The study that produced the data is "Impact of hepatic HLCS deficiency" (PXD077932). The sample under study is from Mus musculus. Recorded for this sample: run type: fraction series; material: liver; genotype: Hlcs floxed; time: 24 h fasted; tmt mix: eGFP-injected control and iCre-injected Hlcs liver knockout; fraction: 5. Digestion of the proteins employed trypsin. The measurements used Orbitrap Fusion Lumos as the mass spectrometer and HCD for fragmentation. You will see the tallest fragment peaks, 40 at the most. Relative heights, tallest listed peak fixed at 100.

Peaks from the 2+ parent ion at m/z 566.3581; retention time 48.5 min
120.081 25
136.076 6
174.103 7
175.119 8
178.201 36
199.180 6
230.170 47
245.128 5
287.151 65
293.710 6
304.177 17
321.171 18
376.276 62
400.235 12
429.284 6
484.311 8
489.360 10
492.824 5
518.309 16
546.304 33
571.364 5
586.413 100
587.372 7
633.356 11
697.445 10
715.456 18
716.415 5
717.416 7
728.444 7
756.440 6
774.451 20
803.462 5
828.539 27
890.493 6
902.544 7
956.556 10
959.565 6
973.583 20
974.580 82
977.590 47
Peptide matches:
* FRLEPLK[+229.1629], probability 0.99
Mods: a TMT 6/10/11-plex tag on K7
Bond coverage: 6 of 6
Precursor neutral mass: 1130.702 Da
Order taken from the database: none
Labelled peaks:
mz,ion
376.276,y1+
489.360,y2+
586.413,y3+
715.456,y4+
828.539,y5+
492.824,y6++
304.177,b2+
546.304,b4+
756.440,b6+
697.445,y4-H2O+
484.311,y6-NH3++
287.151,b2-NH3+
400.235,b3-NH3+
518.309,a4+
728.444,a6+
120.081,imm F
230.170,intact tag